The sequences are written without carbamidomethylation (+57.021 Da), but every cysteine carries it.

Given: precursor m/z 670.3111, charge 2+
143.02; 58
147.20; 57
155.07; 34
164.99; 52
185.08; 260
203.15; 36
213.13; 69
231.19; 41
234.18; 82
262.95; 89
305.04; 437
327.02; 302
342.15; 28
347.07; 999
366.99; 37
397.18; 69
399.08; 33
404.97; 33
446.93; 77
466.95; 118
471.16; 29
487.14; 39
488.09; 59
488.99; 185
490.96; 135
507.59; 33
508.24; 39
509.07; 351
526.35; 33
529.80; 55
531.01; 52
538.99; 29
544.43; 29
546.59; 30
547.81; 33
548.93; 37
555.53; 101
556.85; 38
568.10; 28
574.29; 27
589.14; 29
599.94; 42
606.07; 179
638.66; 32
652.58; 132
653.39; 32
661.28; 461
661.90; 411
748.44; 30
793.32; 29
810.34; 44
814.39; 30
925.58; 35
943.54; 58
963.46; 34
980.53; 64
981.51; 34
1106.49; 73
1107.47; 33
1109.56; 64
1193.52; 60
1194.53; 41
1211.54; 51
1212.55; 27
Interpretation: ETEGLRQEM(diox)SK (prob. 0.90)
PTMs: dioxidation on M9
Chemical formula: C52H90N16O23S
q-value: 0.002
Order taken from the database: G4-L5, R6-Q7
Assignments: [(147.20, "y1"), (234.18, "y2"), (397.18, "y3"), (526.35, "y4"), (810.34, "y6"), (980.53, "y8"), (490.96, "y8++"), (1109.56, "y9"), (555.53, "y9++"), (606.07, "y10++"), (231.19, "b2"), (814.39, "b7"), (943.54, "b8"), (1106.49, "b9"), (1193.52, "b10"), (508.24, "y4-H2O"), (793.32, "y6-NH3"), (963.46, "y8-NH3"), (213.13, "b2-H2O"), (342.15, "b3-H2O"), (203.15, "a2"), (661.28, "prec-H2O++"), (981.51, "y8 iso1"), (1107.47, "b9 iso1"), (1194.53, "b10 iso1")]

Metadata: Experimental condition: material: plasma extracellular vesicles. The peptides come from proteins digested with trypsin. Fragment spectra were generated by HCD and measured on Orbitrap Fusion Lumos. Fragment m/z values are accurate only to about 0.5.